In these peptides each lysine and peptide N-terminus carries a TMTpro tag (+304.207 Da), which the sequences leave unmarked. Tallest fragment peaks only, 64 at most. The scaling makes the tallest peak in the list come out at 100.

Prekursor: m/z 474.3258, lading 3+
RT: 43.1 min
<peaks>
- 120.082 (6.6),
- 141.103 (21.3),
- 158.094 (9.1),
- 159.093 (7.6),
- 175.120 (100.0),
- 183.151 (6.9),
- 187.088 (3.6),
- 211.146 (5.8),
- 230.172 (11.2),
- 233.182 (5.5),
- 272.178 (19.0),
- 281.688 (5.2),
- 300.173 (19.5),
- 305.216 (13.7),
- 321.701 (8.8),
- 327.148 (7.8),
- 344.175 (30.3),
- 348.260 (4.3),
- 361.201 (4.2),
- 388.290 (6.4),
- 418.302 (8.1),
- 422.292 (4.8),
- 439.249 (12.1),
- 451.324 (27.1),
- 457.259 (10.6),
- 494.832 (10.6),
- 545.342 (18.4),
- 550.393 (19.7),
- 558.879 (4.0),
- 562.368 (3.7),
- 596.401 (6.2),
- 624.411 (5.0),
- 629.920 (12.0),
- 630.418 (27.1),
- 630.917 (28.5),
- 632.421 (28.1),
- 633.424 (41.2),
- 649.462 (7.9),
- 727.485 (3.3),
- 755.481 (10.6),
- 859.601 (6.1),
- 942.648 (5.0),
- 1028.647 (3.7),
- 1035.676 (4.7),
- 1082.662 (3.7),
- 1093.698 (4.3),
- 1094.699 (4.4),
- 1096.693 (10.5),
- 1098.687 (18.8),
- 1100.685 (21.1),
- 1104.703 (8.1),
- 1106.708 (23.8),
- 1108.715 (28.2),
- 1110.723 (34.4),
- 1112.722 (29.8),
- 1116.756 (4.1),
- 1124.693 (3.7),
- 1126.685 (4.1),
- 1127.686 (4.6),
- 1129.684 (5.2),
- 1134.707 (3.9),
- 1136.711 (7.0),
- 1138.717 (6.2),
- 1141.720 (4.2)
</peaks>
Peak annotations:
| m/z | ion |
|---|---|
| 451.324 | y(1) |
| 550.393 | y(2) |
| 649.462 | y(3) |
| 859.601 | y(5) |
| 562.368 | b(2) |
| 281.688 | b(2)(2+) |
| 545.342 | b(2)-17 |
| 321.701 | b(3)-17(2+) |
| 755.481 | b(4)-17 |
| 305.216 | tag ion |
Candidate peptides:
  TRPLVVK [0.95]
Molecular formula: C53[13C]14H119N13[15N]4O15
Monoisotopic mass: 1419.9423 Da
Precursor error: +9.4 ppm
Bond coverage: 4 of 6
Protein match: Ribonuclease P protein subunit p38 (Rpp38, Q80UU2)
Taxon: Mus musculus
Neutral mass: 1419.956 Da

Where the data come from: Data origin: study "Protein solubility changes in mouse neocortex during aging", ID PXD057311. Sample organism: Mus musculus. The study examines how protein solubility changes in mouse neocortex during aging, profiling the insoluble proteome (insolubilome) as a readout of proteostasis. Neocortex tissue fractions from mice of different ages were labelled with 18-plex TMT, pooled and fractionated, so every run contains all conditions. The sample: run type: fraction series; material: neocortex; fraction: basic pH fraction 20. Cleavage enzyme: trypsin. Tandem mass spectra were obtained on Orbitrap Exploris 480 by means of HCD fragmentation.